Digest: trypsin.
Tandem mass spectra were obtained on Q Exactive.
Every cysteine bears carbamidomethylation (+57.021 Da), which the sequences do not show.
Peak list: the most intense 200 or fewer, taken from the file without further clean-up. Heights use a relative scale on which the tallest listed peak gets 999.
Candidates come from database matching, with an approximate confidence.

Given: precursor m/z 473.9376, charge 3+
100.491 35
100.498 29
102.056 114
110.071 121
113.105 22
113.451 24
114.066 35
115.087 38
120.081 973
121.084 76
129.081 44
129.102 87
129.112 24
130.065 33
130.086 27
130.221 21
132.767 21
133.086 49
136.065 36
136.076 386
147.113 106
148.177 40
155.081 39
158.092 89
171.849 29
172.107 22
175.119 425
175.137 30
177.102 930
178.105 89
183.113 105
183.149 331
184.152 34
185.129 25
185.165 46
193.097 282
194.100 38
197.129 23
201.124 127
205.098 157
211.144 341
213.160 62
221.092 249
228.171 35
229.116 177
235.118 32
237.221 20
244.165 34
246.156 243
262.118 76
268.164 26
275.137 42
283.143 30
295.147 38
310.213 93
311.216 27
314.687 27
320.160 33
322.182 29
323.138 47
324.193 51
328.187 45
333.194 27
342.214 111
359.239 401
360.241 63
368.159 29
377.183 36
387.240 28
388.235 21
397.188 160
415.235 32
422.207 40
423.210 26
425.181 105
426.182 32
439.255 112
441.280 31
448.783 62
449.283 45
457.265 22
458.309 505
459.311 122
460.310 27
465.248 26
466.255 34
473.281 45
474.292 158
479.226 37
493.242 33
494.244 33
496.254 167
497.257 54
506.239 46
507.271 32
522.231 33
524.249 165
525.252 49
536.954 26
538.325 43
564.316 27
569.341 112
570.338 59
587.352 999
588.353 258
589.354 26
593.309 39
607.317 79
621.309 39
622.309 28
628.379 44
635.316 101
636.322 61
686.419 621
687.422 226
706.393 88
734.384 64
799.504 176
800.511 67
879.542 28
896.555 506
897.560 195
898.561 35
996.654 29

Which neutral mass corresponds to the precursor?
Subtract 1.00728 from the m/z and multiply the result by 3: 1418.791 Da.

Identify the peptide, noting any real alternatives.
GFGYVPLVEVLAR, 0.99

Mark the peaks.
102.056 is imm. E, 120.081 is imm. F, 121.084 is imm. F M+1, 129.112 is imm. R, 136.076 is imm. Y, 158.092 is y1-NH3, 175.119 is y1, 177.102 is a2, 178.105 is a2 M+1, 183.149 is internal-PL-CO, 184.152 is internal-PL-CO M+1, 185.129 is internal-LA, 185.165 is internal-LV-CO, 193.097 is internal-GY-CO, 194.100 is internal-GY-CO M+1, 197.129 is internal-VP, 201.124 is internal-VE-CO, 205.098 is b2, 211.144 is internal-PL, 213.160 is internal-LV, 221.092 is internal-GY, 229.116 is internal-VE, 246.156 is y2, 262.118 is b3, 310.213 is internal-VPL, 311.216 is internal-VPL M+1, 320.160 is internal-GYV, 328.187 is internal-VEV, 342.214 is y3-NH3, 359.239 is y3, 360.241 is y3 M+1, 368.159 is internal-FGY, 397.188 is a4, 425.181 is b4, 426.182 is b4 M+1, 439.255 is internal-PLVE, 441.280 is y4-NH3, 448.783 is y8 2+, 449.283 is y8 2+ M+1, 458.309 is y4, 459.311 is y4 M+1, 460.310 is y4 M+2, 496.254 is a5, 497.257 is a5 M+1, 506.239 is b5-H2O, 524.249 is b5, 525.252 is b5 M+1, 538.325 is internal-PLVEV, 569.341 is y5-H2O, 570.338 is y5-H2O M+1, 587.352 is y5, 588.353 is y5 M+1, 589.354 is y5 M+2, 593.309 is a6, 621.309 is b6, 622.309 is b6 M+1, 686.419 is y6, 687.422 is y6 M+1, 706.393 is a7, 734.384 is b7, 799.504 is y7, 800.511 is y7 M+1, 896.555 is y8, 897.560 is y8 M+1, 898.561 is y8 M+2